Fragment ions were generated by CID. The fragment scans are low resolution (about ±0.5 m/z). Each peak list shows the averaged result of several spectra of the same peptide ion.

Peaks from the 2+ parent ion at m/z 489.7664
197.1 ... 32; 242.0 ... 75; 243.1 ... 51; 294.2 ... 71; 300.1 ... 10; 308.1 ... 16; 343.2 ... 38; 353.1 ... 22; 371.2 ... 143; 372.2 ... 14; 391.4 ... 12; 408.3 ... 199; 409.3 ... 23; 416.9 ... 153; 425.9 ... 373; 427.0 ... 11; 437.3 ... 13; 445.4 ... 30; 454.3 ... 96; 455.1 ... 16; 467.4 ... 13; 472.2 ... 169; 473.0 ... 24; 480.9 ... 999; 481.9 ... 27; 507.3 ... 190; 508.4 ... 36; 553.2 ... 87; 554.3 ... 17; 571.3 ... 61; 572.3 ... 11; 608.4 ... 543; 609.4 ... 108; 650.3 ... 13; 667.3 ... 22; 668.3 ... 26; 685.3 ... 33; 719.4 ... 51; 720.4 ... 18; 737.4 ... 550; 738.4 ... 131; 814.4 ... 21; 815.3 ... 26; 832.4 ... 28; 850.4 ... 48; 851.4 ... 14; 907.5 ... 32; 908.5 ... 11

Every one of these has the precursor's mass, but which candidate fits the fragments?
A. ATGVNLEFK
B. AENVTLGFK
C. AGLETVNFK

The answer is C. b and y ions that find a matching peak: 6 for A, 5 for B and 15 for C.

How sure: 99%
Peak labels: 294.2 is y(2), 343.2 is a(4), 353.1 is b(4)-18, 371.2 is b(4), 372.2 is b(4) iso1, 408.3 is y(3), 409.3 is y(3) iso1, 416.9 is y(7)-18^2, 425.9 is y(7)^2, 454.3 is y(8)^2 or b(5)-18, 472.2 is b(5), 480.9 is precursor-18^2, 507.3 is y(4), 508.4 is y(4) iso1, 553.2 is b(6)-18, 554.3 is b(6)-18 iso1, 571.3 is b(6), 572.3 is b(6) iso1, 608.4 is y(5), 609.4 is y(5) iso1, 667.3 is b(7)-18, 668.3 is b(7)-17, 685.3 is b(7), 719.4 is y(6)-18, 737.4 is y(6), 738.4 is y(6) iso1, 814.4 is b(8)-18, 832.4 is b(8), 850.4 is y(7), 851.4 is y(7) iso1, 907.5 is y(8), 908.5 is y(8) iso1